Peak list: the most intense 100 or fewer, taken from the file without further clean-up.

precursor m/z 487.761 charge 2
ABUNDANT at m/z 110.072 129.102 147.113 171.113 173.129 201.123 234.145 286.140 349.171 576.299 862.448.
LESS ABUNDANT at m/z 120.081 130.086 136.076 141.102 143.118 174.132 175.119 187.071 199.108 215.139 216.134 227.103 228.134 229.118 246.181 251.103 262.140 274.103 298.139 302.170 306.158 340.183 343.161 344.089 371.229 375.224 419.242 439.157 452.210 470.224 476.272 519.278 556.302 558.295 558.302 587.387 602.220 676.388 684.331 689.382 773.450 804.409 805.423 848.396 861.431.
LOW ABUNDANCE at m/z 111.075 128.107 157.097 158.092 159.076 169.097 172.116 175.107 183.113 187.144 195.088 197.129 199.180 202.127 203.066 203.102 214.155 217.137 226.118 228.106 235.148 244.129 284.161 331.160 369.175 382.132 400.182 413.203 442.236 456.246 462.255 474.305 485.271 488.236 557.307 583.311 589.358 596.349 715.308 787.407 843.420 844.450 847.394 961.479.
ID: LGDLGGIDSK
Confidence: high, 99%
Lower-ranked matches: -
Chemical formula: C41H71N11O16 | Explained intensity: 40% | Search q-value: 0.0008 | Order not fixed by the main ion series: none
Ions assigned:
| m/z | ion |
|---|---|
| 129.102 | y1-H2O |
| 130.086 | y1-NH3 |
| 143.118 | a2 |
| 147.113 | y1 |
| 171.113 | b2 |
| 172.116 | b2 isotope |
| 216.134 | y2-H2O |
| 228.134 | internal LGG |
| 234.145 | y2 |
| 235.148 | y2 isotope |
| 286.140 | b3 |
| 331.160 | y3-H2O |
| 343.161 | internal GDLG |
| 349.171 | y3 |
| 456.246 | b5 |
| 462.255 | y4 |
| 519.278 | y5 |
| 576.299 | y6 |
| 689.382 | y7 |
| 804.409 | y8 |
| 843.420 | y9-H2O |
| 861.431 | y9 |

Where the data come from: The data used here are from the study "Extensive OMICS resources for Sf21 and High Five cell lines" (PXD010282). The study's record names Spodoptera frugiperda and Trichoplusia ni. Conditions of this sample: strain: Sf21; material: cells; extract: tryptic peptides, high pH reversed-phase prefractionated; method: MaxQuant Andromeda peak list, HCD FTMS. Digestion of the proteins employed trypsin. Fragment m/z values are singly charged equivalents where a charge could be assigned, and as recorded otherwise.